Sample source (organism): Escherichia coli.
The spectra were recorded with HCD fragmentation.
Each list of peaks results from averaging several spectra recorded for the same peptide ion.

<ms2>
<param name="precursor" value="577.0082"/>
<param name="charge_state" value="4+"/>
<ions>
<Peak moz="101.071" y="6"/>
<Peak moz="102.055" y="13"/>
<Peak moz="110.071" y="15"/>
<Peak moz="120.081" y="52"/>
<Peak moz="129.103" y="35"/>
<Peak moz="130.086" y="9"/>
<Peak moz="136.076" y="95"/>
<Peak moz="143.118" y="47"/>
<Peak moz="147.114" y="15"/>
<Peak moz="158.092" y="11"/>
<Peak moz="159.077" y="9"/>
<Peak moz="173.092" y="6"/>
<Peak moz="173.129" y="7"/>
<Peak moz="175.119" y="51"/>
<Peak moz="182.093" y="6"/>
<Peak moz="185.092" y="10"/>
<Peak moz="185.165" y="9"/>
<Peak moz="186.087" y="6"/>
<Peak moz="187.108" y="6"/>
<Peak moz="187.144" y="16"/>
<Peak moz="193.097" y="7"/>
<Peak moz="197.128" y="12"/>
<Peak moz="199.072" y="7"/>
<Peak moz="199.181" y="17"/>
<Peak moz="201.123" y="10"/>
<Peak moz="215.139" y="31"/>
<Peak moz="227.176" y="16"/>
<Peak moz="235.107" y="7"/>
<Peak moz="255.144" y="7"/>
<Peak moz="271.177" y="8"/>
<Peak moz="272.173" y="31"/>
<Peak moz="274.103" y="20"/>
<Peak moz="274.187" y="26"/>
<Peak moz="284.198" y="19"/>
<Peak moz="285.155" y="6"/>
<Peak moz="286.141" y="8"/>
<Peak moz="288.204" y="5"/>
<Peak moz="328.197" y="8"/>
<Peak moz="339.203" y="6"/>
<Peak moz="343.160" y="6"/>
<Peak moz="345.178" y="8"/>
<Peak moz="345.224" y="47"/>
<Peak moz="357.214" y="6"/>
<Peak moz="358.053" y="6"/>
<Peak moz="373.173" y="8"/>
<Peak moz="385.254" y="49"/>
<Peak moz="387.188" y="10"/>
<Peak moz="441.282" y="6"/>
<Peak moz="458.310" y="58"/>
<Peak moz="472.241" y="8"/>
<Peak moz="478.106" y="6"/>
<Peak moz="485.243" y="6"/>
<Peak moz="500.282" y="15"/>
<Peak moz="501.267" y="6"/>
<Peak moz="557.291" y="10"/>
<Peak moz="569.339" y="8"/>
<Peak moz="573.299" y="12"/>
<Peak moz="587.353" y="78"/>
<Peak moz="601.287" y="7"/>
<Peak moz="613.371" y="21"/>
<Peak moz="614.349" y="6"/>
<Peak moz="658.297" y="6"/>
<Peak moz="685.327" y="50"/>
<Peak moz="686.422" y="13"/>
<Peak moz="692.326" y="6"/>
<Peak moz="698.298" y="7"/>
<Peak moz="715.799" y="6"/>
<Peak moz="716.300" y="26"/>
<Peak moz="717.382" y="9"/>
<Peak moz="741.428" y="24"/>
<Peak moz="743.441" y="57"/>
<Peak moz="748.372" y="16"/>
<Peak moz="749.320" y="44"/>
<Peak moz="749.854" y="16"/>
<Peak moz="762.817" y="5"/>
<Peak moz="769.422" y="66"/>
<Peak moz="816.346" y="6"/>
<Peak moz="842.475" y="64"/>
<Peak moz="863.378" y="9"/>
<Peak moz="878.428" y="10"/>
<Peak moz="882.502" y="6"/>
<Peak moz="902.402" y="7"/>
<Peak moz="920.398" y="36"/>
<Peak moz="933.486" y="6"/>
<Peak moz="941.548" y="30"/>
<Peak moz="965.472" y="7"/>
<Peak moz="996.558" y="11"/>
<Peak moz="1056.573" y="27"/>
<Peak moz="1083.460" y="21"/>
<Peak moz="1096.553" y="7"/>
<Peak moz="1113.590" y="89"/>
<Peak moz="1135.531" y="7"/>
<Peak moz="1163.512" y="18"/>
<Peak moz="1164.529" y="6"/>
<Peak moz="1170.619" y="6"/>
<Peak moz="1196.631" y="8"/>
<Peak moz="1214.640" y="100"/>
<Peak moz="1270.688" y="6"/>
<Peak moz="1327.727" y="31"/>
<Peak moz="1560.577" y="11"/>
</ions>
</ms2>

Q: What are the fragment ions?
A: immonium Y at 136.076 | y(5) at 587.353 | y(4) at 458.310 | y(7) at 743.441 | immonium F at 120.081 | y(1) at 175.119 | y(3) at 345.224 | b(8) at 920.398 | b(9) at 1083.460 | int IGI at 284.198 | y(6) at 686.422 | immonium E at 102.055 | y(1)-NH3 at 158.092 | b(7) at 863.378 | b(4) at 472.241 | y(5)-H2O at 569.339 | y(2)-NH3 at 271.177 | y(3)-NH3 at 328.197 | int GVE at 286.141 | b(8)-H2O at 902.402 | b(5) at 601.287 | b(6)-H2O at 698.298 | y(4)-NH3 at 441.282 | b(3)-H2O at 339.203 | b(3) at 357.214 | y(9) at 933.486 | y(2) at 288.204

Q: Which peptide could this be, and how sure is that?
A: KVEDEDFGYC(+57.02)ESCGVEIGIR
Confidence in the match: 0.99